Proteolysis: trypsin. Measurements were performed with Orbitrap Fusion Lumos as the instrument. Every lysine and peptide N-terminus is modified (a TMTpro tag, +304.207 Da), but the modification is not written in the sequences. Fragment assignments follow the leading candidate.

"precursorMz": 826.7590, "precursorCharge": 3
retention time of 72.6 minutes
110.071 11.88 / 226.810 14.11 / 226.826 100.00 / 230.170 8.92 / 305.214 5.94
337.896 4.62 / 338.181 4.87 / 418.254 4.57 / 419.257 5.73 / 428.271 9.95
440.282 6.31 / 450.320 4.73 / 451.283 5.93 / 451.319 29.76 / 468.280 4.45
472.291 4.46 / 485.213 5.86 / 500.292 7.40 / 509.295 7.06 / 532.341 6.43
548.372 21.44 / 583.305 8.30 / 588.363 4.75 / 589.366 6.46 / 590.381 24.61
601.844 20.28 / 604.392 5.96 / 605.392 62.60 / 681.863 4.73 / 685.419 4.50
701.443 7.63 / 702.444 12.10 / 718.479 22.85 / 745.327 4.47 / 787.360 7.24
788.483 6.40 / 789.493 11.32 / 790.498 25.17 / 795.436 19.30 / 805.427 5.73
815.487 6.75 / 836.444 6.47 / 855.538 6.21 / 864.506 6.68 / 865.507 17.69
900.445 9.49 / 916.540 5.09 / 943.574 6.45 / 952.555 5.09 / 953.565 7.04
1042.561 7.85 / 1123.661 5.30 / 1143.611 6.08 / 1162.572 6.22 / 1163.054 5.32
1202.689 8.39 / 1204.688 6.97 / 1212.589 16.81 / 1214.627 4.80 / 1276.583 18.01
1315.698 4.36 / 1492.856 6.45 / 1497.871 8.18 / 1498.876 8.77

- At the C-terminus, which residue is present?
  The residue is lysine (K).

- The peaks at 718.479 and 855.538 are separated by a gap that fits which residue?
  Delta = 137.059; match: histidine (H) (residue mass 137.059).

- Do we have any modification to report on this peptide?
  Yes; oxidation on M3.

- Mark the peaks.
  y1 +K	451.32
y2 +P	548.37
y3 +G	605.39
y4 +L	718.48
y5 +H	855.54
y5²⁺	428.27
y8 +PYS	1202.69
y8²⁺	601.84
b1 +Y	468.28
b2 +D	583.31
b4 +M(ox)G	787.36
b5 +L	900.45
b8 +FND	1276.58
y3-NH3	588.36
y4-NH3	701.44
b5-CH4SO	836.44
b8-CH4SO	1212.59
a1	440.28
precursor-CH4SO³⁺	805.43
int SHL	338.18
int PYSH	485.21
Imm-H	110.07
cleaved tag	305.21

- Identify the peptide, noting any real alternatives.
  YDM(ox)GLFNDPYSHLGPK
Confidence: high

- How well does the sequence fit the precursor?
  From the calculated m/z, 826.7588, an error of +0.2 ppm follows.

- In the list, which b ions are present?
  b1, b2, b4, b5 and b8.